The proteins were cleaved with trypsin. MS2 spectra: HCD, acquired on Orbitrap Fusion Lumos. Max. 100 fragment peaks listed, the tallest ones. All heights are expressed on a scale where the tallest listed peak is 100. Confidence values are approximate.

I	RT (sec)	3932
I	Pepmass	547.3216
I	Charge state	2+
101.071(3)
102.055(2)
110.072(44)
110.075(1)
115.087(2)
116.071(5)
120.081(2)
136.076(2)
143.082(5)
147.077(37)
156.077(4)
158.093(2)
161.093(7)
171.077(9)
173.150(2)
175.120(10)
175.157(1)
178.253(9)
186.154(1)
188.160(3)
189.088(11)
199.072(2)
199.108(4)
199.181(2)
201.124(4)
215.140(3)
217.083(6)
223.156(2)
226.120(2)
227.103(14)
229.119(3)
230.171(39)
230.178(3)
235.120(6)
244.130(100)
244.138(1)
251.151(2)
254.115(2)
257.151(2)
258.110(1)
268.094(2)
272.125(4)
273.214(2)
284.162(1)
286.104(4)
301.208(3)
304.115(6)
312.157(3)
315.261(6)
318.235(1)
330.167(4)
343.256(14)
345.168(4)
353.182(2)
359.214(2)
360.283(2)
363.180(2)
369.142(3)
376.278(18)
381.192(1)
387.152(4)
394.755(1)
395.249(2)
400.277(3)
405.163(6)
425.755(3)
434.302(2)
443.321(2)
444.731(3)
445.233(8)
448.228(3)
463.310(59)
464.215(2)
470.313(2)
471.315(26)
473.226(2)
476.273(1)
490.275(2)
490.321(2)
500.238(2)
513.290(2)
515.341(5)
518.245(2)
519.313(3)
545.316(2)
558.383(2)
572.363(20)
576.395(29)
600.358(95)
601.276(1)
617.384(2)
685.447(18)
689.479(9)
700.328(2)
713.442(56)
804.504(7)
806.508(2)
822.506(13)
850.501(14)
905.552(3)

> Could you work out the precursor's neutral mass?
Neutral mass: 1092.629 Da; formula: (m/z − 1.00728) × 2.

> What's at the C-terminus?
Lysine, written K.

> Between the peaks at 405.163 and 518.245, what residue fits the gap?
For a gap of 113.082, the match is leucine or isoleucine (L/I), with residue mass 113.084.

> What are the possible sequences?
TSTDLISK[TMT6plex]
How sure: 0.99
Close rivals: none

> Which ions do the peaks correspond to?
[(463.31, "y2"), (230.17, "whole tag"), (576.40, "y3"), (376.28, "y1"), (189.09, "b2"), (171.08, "b2-H2O"), (689.48, "y4"), (161.09, "a2"), (804.50, "y5"), (405.16, "b4"), (272.13, "b3-H2O"), (387.15, "b4-H2O"), (905.55, "y6"), (500.24, "b5-H2O"), (518.25, "b5"), (558.38, "y3-H2O")]

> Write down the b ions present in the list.
b2, b4 and b5.

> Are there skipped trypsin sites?
No, none.